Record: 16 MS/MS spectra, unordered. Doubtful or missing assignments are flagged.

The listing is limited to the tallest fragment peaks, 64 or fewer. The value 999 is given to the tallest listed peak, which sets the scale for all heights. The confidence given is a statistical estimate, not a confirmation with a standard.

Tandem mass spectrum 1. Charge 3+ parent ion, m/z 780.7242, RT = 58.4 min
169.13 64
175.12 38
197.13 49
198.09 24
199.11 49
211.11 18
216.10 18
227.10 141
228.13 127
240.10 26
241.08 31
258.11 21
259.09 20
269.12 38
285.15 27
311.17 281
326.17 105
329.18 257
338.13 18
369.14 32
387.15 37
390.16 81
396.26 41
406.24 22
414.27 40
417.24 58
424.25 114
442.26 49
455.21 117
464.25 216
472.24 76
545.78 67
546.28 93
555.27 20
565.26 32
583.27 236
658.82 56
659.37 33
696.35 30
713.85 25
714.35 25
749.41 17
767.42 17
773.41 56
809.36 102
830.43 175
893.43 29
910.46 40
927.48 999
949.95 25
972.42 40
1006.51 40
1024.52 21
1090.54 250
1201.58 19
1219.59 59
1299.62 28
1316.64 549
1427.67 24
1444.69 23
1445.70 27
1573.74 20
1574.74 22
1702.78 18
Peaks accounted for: y(1) = 175.12 | y(3) = 417.24 | y(4) = 546.28 | y(5) = 659.37 | y(6) = 773.41 | y(7) = 830.43 | y(8) = 927.48 | y(8)++ = 464.25 | y(9) = 1090.54 | y(9)++ = 545.78 | y(10) = 1219.59 | y(11) = 1316.64 | y(11)++ = 658.82 | y(12) = 1444.69 | y(13) = 1573.74 | y(14) = 1702.78 | y(16)++ = 949.95 | b(2) = 228.13 | b(3) = 329.18 | b(4) = 442.26 | b(7) = 767.42 | b(9) = 1024.52 | y(8)-NH3 = 910.46 | y(10)-H2O = 1201.58 | y(11)-NH3 = 1299.62 | y(12)-NH3 = 1427.67 | y(12)-H2O++ = 713.85 | b(2)-NH3 = 211.11 | b(3)-H2O = 311.17 | b(4)-H2O = 424.25 | b(7)-H2O = 749.41 | a(4) = 414.27 | internal-PV-CO = 169.13 | internal-PV = 197.13 | internal-NT-H2O = 198.09 | internal-PE-CO = 199.11 | internal-NT = 216.10 | internal-PE = 227.10 | internal-EQ-H2O = 240.10 | internal-EE-H2O = 241.08 | internal-EQ = 258.11 | internal-EE = 259.09 | internal-PGN = 269.12 | internal-GNL = 285.15 | internal-PVE = 326.17 | internal-EEQ-H2O = 369.14 | internal-EEQ = 387.15 | internal-PEY = 390.16 | internal-PVEE = 455.21 | internal-PVEEQ = 583.27 | y(12)-H2O++ M+1 = 714.35 | y(12) M+1 = 1445.70 | y(13) M+1 = 1574.74
Assignment: INTIPVEEQPEYPGNLELER
Reliability: very strong, 99%
Cleavages seen: 16 of 19

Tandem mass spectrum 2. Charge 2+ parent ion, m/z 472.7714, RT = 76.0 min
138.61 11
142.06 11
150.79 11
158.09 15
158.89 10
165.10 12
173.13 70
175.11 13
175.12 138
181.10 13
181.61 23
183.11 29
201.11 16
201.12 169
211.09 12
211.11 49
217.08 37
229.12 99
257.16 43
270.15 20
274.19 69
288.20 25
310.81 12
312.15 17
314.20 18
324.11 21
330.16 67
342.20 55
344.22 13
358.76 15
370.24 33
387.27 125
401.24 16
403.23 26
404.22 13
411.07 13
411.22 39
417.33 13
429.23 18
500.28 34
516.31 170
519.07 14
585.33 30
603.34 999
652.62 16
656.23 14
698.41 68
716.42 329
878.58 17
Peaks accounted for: y(1) = 175.12 | y(2) = 274.19 | y(3) = 387.27 | y(4) = 516.31 | y(5) = 603.34 | y(6) = 716.42 | b(2) = 229.12 | b(3) = 342.20 | b(4) = 429.23 | y(1)-NH3 = 158.09 | y(2)-NH3 = 257.16 | y(3)-NH3 = 370.24 | y(5)-H2O = 585.33 | y(6)-H2O = 698.41 | b(2)-H2O = 211.11 | b(4)-H2O = 411.22 | a(2) = 201.12 | a(3) = 314.20 | a(4) = 401.24 | internal-SE = 217.08 | internal-LSE-H2O = 312.15 | internal-LSE = 330.16
Assignment: [+27.9949]-SILSELVR
Reliability: moderate, 80%
Lower-ranked matches: S[+27.9949]ILSELVR (very weak, 5%)
Same sequence; the site is what is uncertain.

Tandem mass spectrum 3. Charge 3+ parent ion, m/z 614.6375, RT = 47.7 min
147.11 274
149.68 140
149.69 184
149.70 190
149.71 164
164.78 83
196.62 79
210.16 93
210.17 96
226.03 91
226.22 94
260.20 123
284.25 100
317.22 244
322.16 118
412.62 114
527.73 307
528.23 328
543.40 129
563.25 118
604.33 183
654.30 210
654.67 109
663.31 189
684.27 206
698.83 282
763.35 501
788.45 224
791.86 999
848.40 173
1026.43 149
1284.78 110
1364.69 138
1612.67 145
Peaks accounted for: y(1) = 147.11 | y(2) = 260.20 | y(3) = 317.22 | y(6) = 604.33 | y(8) = 788.45 | b(9)++ = 527.73 | b(10)++ = 563.25 | b(12)++ = 663.31 | b(13)++ = 698.83 | b(14)++ = 763.35 | b(15)++ = 791.86 | b(16)++ = 848.40 | b(12)-H2O++ = 654.30 | b(9)++ M+1 = 528.23
Assignment: M[+15.9949]AERPEVQD[-18.0106]ALSAEGLK
Reliability: weak, 40%
Lower-ranked matches: M[+15.9949]AE[-18.0106]RPEVQDALSAEGLK (very weak, 20%); M[+15.9949]AERPE[-18.0106]VQDALSAEGLK (very weak, 20%)
Same sequence; the site is what is uncertain.

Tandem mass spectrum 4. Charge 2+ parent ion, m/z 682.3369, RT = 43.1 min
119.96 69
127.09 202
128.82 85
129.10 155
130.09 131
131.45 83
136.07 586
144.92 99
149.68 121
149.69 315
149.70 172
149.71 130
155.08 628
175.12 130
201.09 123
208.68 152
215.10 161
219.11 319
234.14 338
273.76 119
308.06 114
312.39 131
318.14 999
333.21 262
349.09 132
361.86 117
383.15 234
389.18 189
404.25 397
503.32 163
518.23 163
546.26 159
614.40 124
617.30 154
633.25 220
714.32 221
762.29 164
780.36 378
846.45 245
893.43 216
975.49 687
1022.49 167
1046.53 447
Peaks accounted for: y(2) = 234.14 | y(3) = 333.21 | y(4) = 404.25 | y(5) = 503.32 | y(8) = 846.45 | y(9) = 975.49 | y(10) = 1046.53 | b(2) = 155.08 | b(3) = 318.14 | b(4) = 389.18 | b(5) = 518.23 | b(6) = 633.25 | b(7) = 762.29 | y(1)-H2O = 129.10 | y(1)-NH3 = 130.09 | a(2) = 127.09 | internal-AE = 201.09 | imm(Y) = 136.07
Assignment: [+26.0157]-AGYAEDEVVAVSK
Reliability: strong, 90%
Cleavages seen: 10 of 12

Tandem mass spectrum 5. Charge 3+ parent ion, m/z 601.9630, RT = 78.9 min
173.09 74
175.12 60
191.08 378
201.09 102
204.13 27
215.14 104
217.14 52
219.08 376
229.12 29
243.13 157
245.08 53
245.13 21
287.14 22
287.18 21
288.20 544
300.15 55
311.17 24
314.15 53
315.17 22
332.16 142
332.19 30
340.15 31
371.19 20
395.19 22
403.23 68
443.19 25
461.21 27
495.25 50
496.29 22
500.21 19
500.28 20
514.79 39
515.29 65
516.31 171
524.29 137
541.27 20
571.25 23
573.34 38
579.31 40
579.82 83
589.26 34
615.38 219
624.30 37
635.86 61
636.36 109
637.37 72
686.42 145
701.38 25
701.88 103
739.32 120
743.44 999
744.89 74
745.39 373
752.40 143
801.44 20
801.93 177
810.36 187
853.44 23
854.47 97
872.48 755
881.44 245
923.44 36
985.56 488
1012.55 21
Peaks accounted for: y(2) = 204.13 | y(3) = 332.19 | y(4) = 495.25 | y(5) = 624.30 | y(6) = 739.32 | y(7) = 810.36 | y(8) = 923.44 | b(3) = 332.16 | b(7) = 752.40 | b(8) = 881.44 | y(3)-NH3 = 315.17 | b(3)-H2O = 314.15 | b(5)-H2O = 524.29 | b(6)-H2O = 637.37 | a(8) = 853.44
Assignment: M[+15.9949]IAPILD[-18.0106]EIADEYQGK
Reliability: weak, 60%
Lower-ranked matches: M[+15.9949]IAPILDE[-18.0106]IADEYQGK (very weak, 5%)
Same sequence; the site is what is uncertain.

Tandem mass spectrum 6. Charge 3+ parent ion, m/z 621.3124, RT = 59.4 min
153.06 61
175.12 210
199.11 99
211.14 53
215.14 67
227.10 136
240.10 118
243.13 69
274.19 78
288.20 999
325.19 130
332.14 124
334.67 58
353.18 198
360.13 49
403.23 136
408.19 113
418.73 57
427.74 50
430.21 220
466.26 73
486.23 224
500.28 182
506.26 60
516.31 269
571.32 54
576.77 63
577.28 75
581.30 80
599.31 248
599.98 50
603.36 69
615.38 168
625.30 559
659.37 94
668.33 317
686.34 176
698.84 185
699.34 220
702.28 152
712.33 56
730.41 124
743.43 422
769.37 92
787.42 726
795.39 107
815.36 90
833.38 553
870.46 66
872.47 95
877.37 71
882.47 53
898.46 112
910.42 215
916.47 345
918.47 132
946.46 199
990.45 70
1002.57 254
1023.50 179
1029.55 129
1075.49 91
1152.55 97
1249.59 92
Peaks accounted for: y(1) = 175.12 | y(6) = 795.39 | y(7) = 910.42 | y(8) = 1023.50 | y(9) = 1152.55 | y(9)++ = 576.77 | y(10) = 1249.59 | y(10)++ = 625.30 | y(11)++ = 698.84 | b(2) = 240.10 | b(3) = 353.18 | b(4) = 466.26 | y(4)-NH3 = 500.28 | a(3) = 325.19 | internal-YDKV = 506.26 | y(9)++ M+1 = 577.28 | y(11)++ M+1 = 699.34
Assignment: [-18.0106]-EQIIFPEIDYDKVDR
Reliability: moderate, 70%

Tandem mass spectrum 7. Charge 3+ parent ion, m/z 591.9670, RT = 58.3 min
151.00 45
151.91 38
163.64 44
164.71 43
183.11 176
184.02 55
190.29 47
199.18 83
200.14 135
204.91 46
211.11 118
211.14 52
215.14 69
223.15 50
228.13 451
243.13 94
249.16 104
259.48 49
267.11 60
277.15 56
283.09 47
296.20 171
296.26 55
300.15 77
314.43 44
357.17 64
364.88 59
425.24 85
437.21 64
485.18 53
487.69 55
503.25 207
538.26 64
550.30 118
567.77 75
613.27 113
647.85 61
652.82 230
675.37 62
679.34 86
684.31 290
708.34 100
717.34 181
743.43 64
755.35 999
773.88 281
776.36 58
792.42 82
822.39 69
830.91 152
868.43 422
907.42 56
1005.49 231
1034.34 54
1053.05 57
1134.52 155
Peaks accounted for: y(4) = 613.27 | y(5) = 684.31 | y(6) = 755.35 | y(7) = 868.43 | y(8) = 1005.49 | y(8)++ = 503.25 | y(9) = 1134.52 | y(9)++ = 567.77 | y(11)++ = 652.82 | y(12)++ = 717.34 | y(13)++ = 773.88 | y(14)++ = 830.91 | b(2) = 228.13 | y(12)-H2O++ = 708.34 | y(14)-NH3++ = 822.39 | b(2)-NH3 = 211.11 | a(2) = 200.14 | internal-LE-CO = 215.14 | internal-LE = 243.13 | internal-EH = 267.11 | internal-LEG = 300.15 | internal-NLE = 357.17 | internal-GLEH = 437.21
Assignment: LNLEGLEHIAAFM[+31.9898]QR
Reliability: strong, 85%
Cleavages seen: 10 of 14

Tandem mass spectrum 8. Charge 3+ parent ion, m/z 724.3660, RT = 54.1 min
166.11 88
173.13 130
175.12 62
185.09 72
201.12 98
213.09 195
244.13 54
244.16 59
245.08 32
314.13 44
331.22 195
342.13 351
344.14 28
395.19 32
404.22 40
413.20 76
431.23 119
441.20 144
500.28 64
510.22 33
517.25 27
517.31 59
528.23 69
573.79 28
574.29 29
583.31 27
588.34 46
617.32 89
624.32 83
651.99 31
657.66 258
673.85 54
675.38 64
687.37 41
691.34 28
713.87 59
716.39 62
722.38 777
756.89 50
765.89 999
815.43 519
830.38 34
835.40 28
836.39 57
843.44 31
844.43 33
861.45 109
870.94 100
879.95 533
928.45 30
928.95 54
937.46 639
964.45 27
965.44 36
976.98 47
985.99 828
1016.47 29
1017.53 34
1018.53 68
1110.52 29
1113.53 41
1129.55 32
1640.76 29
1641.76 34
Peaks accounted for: y(1) = 175.12 | y(2) = 331.22 | y(2)++ = 166.11 | y(7) = 861.45 | y(7)++ = 431.23 | y(9)++ = 517.25 | y(10)++ = 573.79 | y(11)++ = 624.32 | y(12)++ = 673.85 | y(13)++ = 722.38 | y(14)++ = 765.89 | y(15)++ = 815.43 | y(16)++ = 879.95 | y(17)++ = 937.46 | y(18)++ = 985.99 | y(18)+++ = 657.66 | y(19)+++ = 691.34 | b(2) = 201.12 | b(4) = 413.20 | y(7)-H2O = 843.44 | y(7)-NH3 = 844.43 | y(9)-NH3 = 1016.47 | y(10)-NH3 = 1129.55 | y(13)-NH3++ = 713.87 | y(14)-H2O++ = 756.89 | y(16)-H2O++ = 870.94 | y(17)-H2O++ = 928.45 | y(17)-NH3++ = 928.95 | y(18)-H2O++ = 976.98 | b(4)-H2O = 395.19 | a(2) = 173.13 | internal-SP = 185.09 | internal-PD = 213.09 | internal-DE = 245.08 | internal-TPD = 314.13 | internal-PDE = 342.13 | internal-DEV = 344.14 | internal-PDEV = 441.20 | internal-PDEVS = 528.23 | internal-PVTLGD = 583.31 | y(10)++ M+1 = 574.29
Assignment: VTPDEVSPVTLGDNLTSN[+0.9840]RR
Reliability: very strong, 98%
Cleavages seen: 14 of 19

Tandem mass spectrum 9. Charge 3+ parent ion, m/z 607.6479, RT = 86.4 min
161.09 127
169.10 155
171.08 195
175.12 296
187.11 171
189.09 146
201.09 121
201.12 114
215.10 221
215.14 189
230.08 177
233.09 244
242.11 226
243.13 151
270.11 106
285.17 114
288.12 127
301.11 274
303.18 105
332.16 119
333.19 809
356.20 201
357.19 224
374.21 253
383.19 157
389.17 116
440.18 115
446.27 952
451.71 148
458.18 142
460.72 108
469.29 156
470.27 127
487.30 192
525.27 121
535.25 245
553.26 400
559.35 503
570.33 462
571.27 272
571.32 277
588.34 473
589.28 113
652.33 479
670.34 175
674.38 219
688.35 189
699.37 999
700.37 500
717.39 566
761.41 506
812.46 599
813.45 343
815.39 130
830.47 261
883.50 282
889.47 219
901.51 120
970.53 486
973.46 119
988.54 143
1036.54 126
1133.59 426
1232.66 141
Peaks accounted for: y(1) = 175.12 | y(2) = 303.18 | y(3) = 374.21 | y(4) = 487.30 | y(5) = 588.34 | y(6) = 717.39 | y(7) = 830.47 | y(8) = 901.51 | y(9) = 970.53 | y(10) = 1133.59 | y(11) = 1232.66 | b(2) = 189.09 | b(4) = 389.17 | b(6) = 589.28 | b(7) = 688.35 | y(2)-H2O = 285.17 | y(3)-H2O = 356.20 | y(3)-NH3 = 357.19 | y(4)-H2O = 469.29 | y(4)-NH3 = 470.27 | y(5)-H2O = 570.33 | y(5)-NH3 = 571.32 | y(6)-H2O = 699.37 | y(7)-H2O = 812.46 | y(7)-NH3 = 813.45 | y(8)-H2O = 883.50 | b(2)-H2O = 171.08 | b(3)-H2O = 242.11 | b(5)-H2O = 458.18 | b(6)-H2O = 571.27 | b(7)-H2O = 670.34 | b(10)-H2O = 973.46 | a(2) = 161.09 | internal-AE = 201.09 | internal-SI = 201.12 | internal-TL = 215.14 | internal-YS[-18.0106] = 233.09 | internal-LE = 243.13 | internal-AES-H2O = 270.11 | internal-AES = 288.12 | internal-VYS[-18.0106] = 332.16 | internal-S[-18.0106]ALE = 383.19
Assignment: STAESIVYS[-18.0106]ALETLAQR
Reliability: moderate, 80%
Lower-ranked matches: STAES[-18.0106]IVYSALETLAQR (very weak, 5%)
Same sequence; the site is what is uncertain.

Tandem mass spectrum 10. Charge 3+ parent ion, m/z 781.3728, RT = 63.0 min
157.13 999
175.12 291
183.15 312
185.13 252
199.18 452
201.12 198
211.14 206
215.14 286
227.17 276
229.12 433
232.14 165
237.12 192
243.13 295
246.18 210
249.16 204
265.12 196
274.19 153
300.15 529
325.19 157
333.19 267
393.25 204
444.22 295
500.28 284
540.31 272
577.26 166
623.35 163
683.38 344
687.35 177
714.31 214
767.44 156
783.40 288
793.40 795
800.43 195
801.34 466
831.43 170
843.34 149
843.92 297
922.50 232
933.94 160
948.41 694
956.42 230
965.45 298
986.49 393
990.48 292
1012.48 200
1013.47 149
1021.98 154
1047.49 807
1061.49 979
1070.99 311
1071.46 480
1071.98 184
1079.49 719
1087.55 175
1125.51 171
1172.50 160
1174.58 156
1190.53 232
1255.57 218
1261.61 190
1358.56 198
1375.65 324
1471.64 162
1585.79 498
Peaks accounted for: y(2) = 246.18 | y(3) = 393.25 | y(4) = 540.31 | y(5) = 687.35 | y(6) = 800.43 | y(8) = 986.49 | y(9) = 1087.55 | y(16)++ = 965.45 | y(17)++ = 1021.98 | y(18)++ = 1079.49 | b(2) = 185.13 | b(3) = 300.15 | b(6) = 683.38 | b(11) = 1255.57 | y(5)-CH4SO = 623.35 | y(8)-CH4SO = 922.50 | y(17)-NH3++ = 1013.47 | y(18)-CH4SO++ = 1047.49 | y(18)-NH3++ = 1070.99 | b(6)-H2O++ = 333.19 | a(2) = 157.13
Assignment: AIDLNRPAC[+57.0215]Q[+0.9840]DTGEIM[+15.9949]FFVK
Reliability: weak, 45%
Lower-ranked matches: AIDLN[+0.9840]RPAC[+57.0215]QDTGEIM[+15.9949]FFVK (very weak, 25%)
Same sequence; the site is what is uncertain.

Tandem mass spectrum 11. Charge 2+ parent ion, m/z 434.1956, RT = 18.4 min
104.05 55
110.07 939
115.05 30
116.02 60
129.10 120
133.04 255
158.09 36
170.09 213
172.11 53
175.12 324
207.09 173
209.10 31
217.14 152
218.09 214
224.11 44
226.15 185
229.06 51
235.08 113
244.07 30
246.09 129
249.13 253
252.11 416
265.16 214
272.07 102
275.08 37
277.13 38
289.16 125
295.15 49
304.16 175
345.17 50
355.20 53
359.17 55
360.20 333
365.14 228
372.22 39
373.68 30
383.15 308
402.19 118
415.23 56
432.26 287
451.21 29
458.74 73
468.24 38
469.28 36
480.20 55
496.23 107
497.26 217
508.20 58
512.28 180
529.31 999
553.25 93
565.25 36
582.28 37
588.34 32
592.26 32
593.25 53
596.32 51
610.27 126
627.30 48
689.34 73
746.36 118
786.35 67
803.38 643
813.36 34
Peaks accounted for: y(1) = 175.12 | y(3) = 289.16 | y(4) = 360.20 | y(5) = 497.26 | y(5)++ = 249.13 | y(6) = 596.32 | b(2) = 272.07 | b(4) = 508.20 | y(1)-NH3 = 158.09 | b(4)-NH3++ = 246.09 | a(1) = 133.04 | a(2) = 244.07 | a(4) = 480.20 | imm(H) = 110.07
Assignment: C[+57.0215]Q[-17.0265]VHAGGR
Reliability: strong, 90%
Cleavages seen: 5 of 7

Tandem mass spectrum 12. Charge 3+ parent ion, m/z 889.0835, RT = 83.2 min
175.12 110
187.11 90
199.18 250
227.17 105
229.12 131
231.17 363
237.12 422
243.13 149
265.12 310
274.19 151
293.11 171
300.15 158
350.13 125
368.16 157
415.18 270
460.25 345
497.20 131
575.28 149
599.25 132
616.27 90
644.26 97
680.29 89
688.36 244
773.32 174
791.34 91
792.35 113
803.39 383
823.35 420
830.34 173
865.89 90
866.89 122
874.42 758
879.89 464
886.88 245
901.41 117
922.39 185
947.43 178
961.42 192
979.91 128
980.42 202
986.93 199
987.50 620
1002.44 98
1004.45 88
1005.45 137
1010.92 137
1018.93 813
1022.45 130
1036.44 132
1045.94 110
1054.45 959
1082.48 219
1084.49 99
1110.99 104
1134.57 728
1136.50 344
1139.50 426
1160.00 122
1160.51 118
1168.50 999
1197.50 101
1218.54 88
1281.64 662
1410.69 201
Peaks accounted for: y(1) = 175.12 | y(2) = 274.19 | y(4) = 460.25 | y(5) = 575.28 | y(6) = 688.36 | y(7) = 803.39 | y(8) = 874.42 | y(9) = 987.50 | y(10) = 1134.57 | y(11) = 1281.64 | y(12) = 1410.69 | internal-LAD = 300.15 | internal-GYE = 350.13 | internal-FGY = 368.16 | internal-ADLD = 415.18 | internal-FGYE = 497.20
Assignment: ERGASGGGGRFGYEFFLADLDGEVR as its M+3 isotope
Reliability: strong, 90%
Cleavages seen: 11 of 24

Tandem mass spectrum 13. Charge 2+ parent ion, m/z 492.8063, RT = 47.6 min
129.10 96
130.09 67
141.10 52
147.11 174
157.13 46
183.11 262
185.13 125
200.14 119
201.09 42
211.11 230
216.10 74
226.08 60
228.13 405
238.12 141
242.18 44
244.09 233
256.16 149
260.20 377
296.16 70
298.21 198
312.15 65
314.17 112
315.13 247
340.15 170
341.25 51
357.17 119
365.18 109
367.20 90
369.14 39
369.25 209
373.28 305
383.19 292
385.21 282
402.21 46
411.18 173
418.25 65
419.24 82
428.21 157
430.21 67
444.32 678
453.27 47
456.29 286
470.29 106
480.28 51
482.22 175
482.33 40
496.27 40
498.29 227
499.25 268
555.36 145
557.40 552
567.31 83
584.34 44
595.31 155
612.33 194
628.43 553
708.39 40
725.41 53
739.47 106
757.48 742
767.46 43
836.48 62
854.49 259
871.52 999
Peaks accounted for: y(1) = 147.11 | y(2) = 260.20 | y(3) = 373.28 | y(4) = 444.32 | y(5) = 557.40 | y(6) = 628.43 | y(7) = 757.48 | y(8) = 871.52 | b(2) = 228.13 | b(3) = 357.17 | b(4) = 428.21 | b(6) = 612.33 | b(7) = 725.41 | y(1)-H2O = 129.10 | y(1)-NH3 = 130.09 | y(2)-H2O = 242.18 | y(7)-H2O = 739.47 | y(8)-NH3 = 854.49 | b(2)-NH3 = 211.11 | b(3)-NH3 = 340.15 | b(4)-NH3 = 411.18 | b(6)-NH3 = 595.31 | b(7)-NH3 = 708.39 | a(2) = 200.14 | a(6) = 584.34 | internal-AI-CO = 157.13 | internal-AI = 185.13 | internal-EA = 201.09 | internal-NE-CO = 216.10 | internal-NE-H2O = 226.08 | internal-NE = 244.09 | internal-AIA = 256.16 | internal-EAI-H2O = 296.16 | internal-IAL = 298.21 | internal-EAI = 314.17 | internal-NEA = 315.13 | internal-AIAL = 369.25 | internal-EAIA = 385.21
Assignment: INEAIALLK
Reliability: very strong, 99%
Cleavages seen: 8 of 8

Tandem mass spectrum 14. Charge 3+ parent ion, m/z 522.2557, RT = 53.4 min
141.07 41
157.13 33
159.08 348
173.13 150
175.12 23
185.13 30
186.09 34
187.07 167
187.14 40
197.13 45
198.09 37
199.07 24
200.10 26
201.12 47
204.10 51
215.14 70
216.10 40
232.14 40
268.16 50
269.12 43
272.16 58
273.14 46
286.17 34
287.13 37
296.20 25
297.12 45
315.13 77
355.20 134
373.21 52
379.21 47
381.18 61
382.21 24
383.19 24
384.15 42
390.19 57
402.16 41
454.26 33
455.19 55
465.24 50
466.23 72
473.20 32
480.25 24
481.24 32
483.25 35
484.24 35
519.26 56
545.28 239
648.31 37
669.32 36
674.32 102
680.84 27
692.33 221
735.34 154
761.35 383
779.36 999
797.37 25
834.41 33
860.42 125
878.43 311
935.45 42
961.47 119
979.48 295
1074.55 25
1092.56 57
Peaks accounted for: y(1) = 175.12 | y(2) = 232.14 | y(3) = 379.21 | y(4) = 480.25 | y(6) = 692.33 | y(7) = 779.36 | y(7)++ = 390.19 | y(8) = 878.43 | y(9) = 979.48 | y(10) = 1092.56 | b(2) = 187.07 | b(3) = 315.13 | b(4) = 402.16 | b(5) = 473.20 | y(5)-H2O = 545.28 | y(5)-H2O++ = 273.14 | y(6)-H2O = 674.32 | y(7)-H2O = 761.35 | y(7)-H2O++ = 381.18 | y(8)-H2O = 860.42 | y(9)-H2O = 961.47 | y(9)-H2O++ = 481.24 | y(10)-H2O = 1074.55 | y(13)-H2O++ = 680.84 | b(3)-H2O = 297.12 | b(4)-H2O = 384.15 | b(5)-H2O = 455.19 | b(7)-H2O = 669.32 | a(2) = 159.08 | a(3) = 287.13 | internal-AL-CO = 157.13 | internal-TV-CO = 173.13 | internal-AL = 185.13 | internal-LT-CO = 187.14 | internal-LT-H2O = 197.13 | internal-QS-H2O = 198.09 | internal-AQ = 200.10 | internal-TV = 201.12 | internal-LT = 215.14 | internal-QS = 216.10 | internal-ALT-H2O = 268.16 | internal-SAL = 272.16 | internal-ALT = 286.17 | internal-SALT = 373.21
Assignment: DAQSALTVSET[-18.0106]TFGR
Reliability: moderate, 75%
Lower-ranked matches: DAQSALTVSE[-18.0106]TTFGR (very weak, 10%)
Same sequence; the site is what is uncertain.

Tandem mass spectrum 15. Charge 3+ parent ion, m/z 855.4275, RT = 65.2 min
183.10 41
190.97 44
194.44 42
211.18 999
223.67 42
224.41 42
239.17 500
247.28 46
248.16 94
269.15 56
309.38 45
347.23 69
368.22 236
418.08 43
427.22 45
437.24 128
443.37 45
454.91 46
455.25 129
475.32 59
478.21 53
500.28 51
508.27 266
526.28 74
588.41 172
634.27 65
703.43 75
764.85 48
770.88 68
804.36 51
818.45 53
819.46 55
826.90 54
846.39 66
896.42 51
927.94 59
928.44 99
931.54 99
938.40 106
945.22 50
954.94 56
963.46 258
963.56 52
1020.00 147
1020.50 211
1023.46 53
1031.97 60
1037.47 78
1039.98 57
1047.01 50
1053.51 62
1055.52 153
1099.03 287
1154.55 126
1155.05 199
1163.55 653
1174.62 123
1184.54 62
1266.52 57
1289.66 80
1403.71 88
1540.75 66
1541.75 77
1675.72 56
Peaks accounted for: y(2) = 248.16 | y(3) = 347.23 | y(4) = 475.32 | y(5) = 588.41 | y(6) = 703.43 | y(7) = 818.45 | y(8) = 931.54 | y(11) = 1174.62 | y(12) = 1289.66 | y(13) = 1403.71 | y(14) = 1540.75 | y(14)++ = 770.88 | y(17)++ = 927.94 | y(18)++ = 963.46 | y(19)++ = 1020.00 | y(20)++ = 1055.52 | y(21)++ = 1099.03 | y(22)++ = 1163.55 | b(2) = 239.17 | b(3) = 368.22 | b(4) = 455.25 | b(5) = 526.28 | y(15)-NH3++ = 826.90 | y(18)-NH3++ = 954.94 | y(20)-NH3++ = 1047.01 | y(22)-H2O++ = 1154.55 | y(22)-NH3++ = 1155.05 | b(4)-H2O = 437.24 | b(5)-H2O = 508.27 | a(2) = 211.18 | y(7) M+1 = 819.46 | y(17)++ M+1 = 928.44 | y(19)++ M+1 = 1020.50 | y(14) M+1 = 1541.75
Assignment: [+26.0157]-VLESAIANAEHNDGADIDDLKVTK
Reliability: strong, 85%
Cleavages seen: 17 of 23

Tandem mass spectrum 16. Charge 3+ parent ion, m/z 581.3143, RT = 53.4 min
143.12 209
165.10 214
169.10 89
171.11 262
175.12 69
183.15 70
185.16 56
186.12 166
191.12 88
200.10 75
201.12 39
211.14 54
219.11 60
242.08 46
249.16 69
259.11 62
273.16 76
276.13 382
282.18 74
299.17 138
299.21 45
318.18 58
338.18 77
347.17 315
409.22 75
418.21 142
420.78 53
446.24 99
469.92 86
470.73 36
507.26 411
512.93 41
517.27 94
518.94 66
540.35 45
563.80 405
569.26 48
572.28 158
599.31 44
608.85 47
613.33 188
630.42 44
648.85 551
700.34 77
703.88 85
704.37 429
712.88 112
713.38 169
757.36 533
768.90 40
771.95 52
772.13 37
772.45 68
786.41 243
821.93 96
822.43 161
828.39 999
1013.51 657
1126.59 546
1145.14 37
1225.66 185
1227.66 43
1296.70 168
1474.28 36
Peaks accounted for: y(1) = 175.12 | y(2) = 338.18 | y(3) = 409.22 | y(4) = 572.28 | y(5) = 700.34 | y(6) = 757.36 | y(7) = 828.39 | y(8) = 1013.51 | y(8)++ = 507.26 | y(9) = 1126.59 | y(9)++ = 563.80 | y(10) = 1225.66 | y(10)++ = 613.33 | y(11) = 1296.70 | y(11)++ = 648.85 | y(12)++ = 712.88 | y(13)++ = 786.41 | y(14)++ = 821.93 | b(2) = 171.11 | b(3) = 318.18 | b(4) = 446.24 | b(5) = 517.27 | y(12)-NH3++ = 704.37 | b(6)-NH3 = 599.31 | a(2) = 143.12 | internal-AF-CO = 191.12 | internal-QA = 200.10 | internal-AF = 219.11 | internal-FQ = 276.13 | internal-QAV = 299.17 | internal-IK[+57.0215] = 299.21 | internal-AFQ = 347.17 | internal-AFQA = 418.21 | y(12)++ M+1 = 713.38 | y(14)++ M+1 = 822.43
Assignment: VAFQAVIK[+57.0215]AGQYAYR
Reliability: strong, 90%
Cleavages seen: 14 of 14

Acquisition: Proteins were digested with trypsin. The instrument in this experiment was Orbitrap Fusion Lumos; ions were fragmented by HCD.